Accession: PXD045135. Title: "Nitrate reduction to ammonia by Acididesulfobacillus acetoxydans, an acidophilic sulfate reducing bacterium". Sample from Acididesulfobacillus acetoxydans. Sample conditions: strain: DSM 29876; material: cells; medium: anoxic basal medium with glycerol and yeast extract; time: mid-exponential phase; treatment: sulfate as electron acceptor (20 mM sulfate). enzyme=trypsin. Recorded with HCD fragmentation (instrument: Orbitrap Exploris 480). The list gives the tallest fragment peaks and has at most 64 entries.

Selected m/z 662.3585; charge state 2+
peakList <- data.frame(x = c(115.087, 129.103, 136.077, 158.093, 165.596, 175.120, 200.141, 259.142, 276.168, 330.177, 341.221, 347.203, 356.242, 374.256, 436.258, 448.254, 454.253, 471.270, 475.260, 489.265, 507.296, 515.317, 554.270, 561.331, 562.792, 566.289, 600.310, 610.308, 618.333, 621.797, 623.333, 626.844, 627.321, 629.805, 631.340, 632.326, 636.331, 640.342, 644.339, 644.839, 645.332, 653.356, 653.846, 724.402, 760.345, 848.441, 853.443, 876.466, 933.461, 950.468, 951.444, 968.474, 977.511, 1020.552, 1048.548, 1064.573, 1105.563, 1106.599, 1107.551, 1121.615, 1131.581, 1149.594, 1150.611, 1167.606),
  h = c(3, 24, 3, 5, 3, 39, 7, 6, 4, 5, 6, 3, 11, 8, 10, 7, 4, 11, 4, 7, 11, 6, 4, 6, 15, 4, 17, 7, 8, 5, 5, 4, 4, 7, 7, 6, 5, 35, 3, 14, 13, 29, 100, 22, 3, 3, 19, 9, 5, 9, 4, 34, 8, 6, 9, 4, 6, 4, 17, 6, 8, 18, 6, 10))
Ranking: {"AKRDEYLTATR": 0.99}
Molecular formula: C56H94N18O19
Calculated monoisotopic mass: 1322.6943 Da
Intensity explained: 62%
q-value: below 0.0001
Protein: Integrase (DEACI_0319, A0A8S0WQ76)
Position in protein: 53-63
Measured neutral mass: 1322.702 Da
Identified fragments:
imm. Y 136.077
y1-NH3+ 158.093
y1+ 175.120
b2+ 200.141
y2-NH3+ 259.142
y2+ 276.168
y3-NH3+ 330.177
y3+ 347.203
b3+ 356.242
y4+ 448.254
b4+ 471.270
y9++ 562.792
b5+ 600.310
y10++ 626.844
prec-H2O++ 653.356
prec-NH3++ 653.846
y6+ 724.402
y7+ 853.443
b7+ 876.466
y8-H2O+ 950.468
y8-NH3+ 951.444
y8+ 968.474
b8+ 977.511
a9+ 1020.552
b9+ 1048.548
y9-NH3+ 1107.551
b10-H2O+ 1131.581
b10+ 1149.594